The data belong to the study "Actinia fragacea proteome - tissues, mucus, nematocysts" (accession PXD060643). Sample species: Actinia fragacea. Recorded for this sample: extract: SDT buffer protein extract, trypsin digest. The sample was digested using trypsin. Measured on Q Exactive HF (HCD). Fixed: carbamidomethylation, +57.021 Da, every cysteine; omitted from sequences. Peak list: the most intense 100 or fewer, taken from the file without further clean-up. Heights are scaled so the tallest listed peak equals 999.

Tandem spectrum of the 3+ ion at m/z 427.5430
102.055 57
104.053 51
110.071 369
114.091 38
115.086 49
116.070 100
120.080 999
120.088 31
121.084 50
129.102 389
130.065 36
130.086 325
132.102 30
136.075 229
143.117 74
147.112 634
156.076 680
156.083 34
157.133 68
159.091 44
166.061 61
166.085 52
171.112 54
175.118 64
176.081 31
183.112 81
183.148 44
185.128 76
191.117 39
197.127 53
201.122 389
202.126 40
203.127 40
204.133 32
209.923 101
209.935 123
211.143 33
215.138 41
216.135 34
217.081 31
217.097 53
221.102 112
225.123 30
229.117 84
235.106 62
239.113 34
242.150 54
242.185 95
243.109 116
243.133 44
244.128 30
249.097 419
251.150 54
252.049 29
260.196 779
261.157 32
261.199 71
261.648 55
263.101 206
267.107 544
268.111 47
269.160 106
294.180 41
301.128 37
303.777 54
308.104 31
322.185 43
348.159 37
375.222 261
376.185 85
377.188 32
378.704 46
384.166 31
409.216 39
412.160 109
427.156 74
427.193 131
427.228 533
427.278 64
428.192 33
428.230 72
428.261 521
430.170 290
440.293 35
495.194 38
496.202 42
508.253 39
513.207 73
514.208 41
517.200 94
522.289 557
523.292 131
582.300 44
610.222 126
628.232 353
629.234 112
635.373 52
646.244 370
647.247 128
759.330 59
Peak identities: y1+ = 147.112 | y2+ = 260.196 | y3+ = 375.222 | y4+ = 522.289 | y4++ = 261.648 | y5+ = 635.373 | b2+ = 267.107 | b3+ = 430.170 | b5+ = 646.244 | b6+ = 759.330 | y1-H2O+ = 129.102 | y1-NH3+ = 130.086 | y2-H2O+ = 242.185 | b2-H2O+ = 249.097 | b3-H2O+ = 412.160 | b4-H2O+ = 513.207 | b5-H2O+ = 628.232 | a1+ = 102.055 | a2+ = 239.113 | DI-CO internal = 201.122 | TD internal = 217.081 | DI internal = 229.117 | FD-CO internal = 235.106 | IF internal = 261.157 | FD internal = 263.101 | HY internal = 301.128 | DIF internal = 376.185 | HYTD internal = 517.200 | imm(H) = 110.071 | imm(F) = 120.080 | imm(Y) = 136.075 | imm(F) M+1 = 121.084 | DI-CO internal M+1 = 202.126 | y2+ M+1 = 261.199 | b2+ M+1 = 268.111 | DIF internal M+1 = 377.188 | b4-H2O+ M+1 = 514.208 | y4+ M+1 = 523.292 | b5-H2O+ M+1 = 629.234 | b5+ M+1 = 647.247
What it could be:
#1 EHYTDIFDIK [confident]
PTMs: none
Elemental formula: C59H85N13O19
Calculated monoisotopic mass: 1279.6085 Da
Error: -1.0 ppm
Share of listed intensity explained: 64%
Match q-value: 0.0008
Termini: one end was not made by the enzyme